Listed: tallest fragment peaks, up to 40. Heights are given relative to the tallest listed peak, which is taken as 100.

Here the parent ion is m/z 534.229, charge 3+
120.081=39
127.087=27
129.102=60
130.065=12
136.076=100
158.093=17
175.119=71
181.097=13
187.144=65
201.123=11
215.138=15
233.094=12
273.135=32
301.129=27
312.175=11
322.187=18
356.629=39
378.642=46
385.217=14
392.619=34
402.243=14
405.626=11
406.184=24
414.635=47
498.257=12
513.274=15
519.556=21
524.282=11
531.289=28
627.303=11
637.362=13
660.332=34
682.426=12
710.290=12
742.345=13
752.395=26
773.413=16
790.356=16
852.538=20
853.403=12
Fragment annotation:
175.119 → y1 +R
402.243 → y3 +NI
531.289 → y4 +E
660.332 → y5 +E
773.413 → y6 +I
301.129 → b2 +HY
414.635 → b6(2+)
158.093 → y1-17
385.217 → y3-17
513.274 → y4-18
405.626 → b6-18(2+)
273.135 → a2
136.076 → immonium Y
Candidate peptides:
1) HYWTSDIEENIR with a calcium ion in place of two protons (+37.947 Da) (unlocalised) (probable, 90%)
Organism: Dreissena polymorpha

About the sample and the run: The analysed material came from Dreissena polymorpha. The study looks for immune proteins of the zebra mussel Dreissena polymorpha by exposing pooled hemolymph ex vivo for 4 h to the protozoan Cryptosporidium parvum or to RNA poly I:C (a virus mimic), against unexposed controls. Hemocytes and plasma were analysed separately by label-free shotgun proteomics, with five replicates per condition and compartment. The proteins underwent trypsin digestion. Data were collected on Q Exactive HF.